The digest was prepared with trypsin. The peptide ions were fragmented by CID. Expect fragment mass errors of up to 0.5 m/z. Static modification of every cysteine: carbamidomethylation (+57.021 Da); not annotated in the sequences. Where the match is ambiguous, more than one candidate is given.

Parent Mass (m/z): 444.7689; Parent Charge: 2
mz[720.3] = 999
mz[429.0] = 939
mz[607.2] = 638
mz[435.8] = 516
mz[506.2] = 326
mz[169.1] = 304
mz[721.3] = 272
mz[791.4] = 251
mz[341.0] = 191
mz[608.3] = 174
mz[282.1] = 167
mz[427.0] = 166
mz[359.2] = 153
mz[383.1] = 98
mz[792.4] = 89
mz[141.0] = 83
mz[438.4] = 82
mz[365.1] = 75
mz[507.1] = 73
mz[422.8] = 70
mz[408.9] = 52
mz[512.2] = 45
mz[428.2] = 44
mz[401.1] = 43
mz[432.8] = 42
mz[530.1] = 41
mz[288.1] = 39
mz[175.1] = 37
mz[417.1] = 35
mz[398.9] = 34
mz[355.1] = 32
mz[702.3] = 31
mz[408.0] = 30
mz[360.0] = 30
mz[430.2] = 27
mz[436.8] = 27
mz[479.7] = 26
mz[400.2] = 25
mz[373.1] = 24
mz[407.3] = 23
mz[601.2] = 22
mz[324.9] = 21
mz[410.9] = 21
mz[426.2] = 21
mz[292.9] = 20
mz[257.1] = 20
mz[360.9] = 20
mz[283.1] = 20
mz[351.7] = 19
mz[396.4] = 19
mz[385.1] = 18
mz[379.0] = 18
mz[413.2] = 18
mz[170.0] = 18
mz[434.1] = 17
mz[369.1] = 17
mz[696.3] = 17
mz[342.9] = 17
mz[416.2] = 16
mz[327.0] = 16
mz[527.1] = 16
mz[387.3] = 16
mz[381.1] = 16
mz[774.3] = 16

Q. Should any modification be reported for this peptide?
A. No reportable modification.

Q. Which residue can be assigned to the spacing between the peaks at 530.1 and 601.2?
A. The spacing comes out at 71.1. That corresponds to alanine (A), residue mass 71.0.

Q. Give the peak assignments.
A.
- 720.3: y6
- 607.2: y5
- 435.8: precursor-H2O^2
- 506.2: y4
- 169.1: b2
- 721.3: y6 M+1
- 791.4: y7
- 608.3: y5 M+1
- 282.1: b3
- 359.2: y3
- 383.1: b4
- 792.4: y7 M+1
- 141.0: a2
- 365.1: b4-H2O
- 507.1: y4 M+1
- 512.2: b5-H2O
- 530.1: b5
- 288.1: y2
- 175.1: y1
- 355.1: a4
- 702.3: y6-H2O
- 360.0: y3 M+1
- 601.2: b6

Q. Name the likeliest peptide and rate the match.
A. PALTFALR
Confidence: 99%

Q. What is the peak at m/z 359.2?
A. m/z 359.2, ion y3, the last 3 residues (ALR), charge 1+.

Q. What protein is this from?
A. D-tagatose-1,6-bisphosphate aldolase subunit GatZ (gatZ, Q8X7H4), residues 282 to 289 (shared; other genes: 1).

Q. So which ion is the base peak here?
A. The peak at m/z 720.3 is y6: the last 6 residues (LTFALR), charge 1+.

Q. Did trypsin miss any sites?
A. It has none.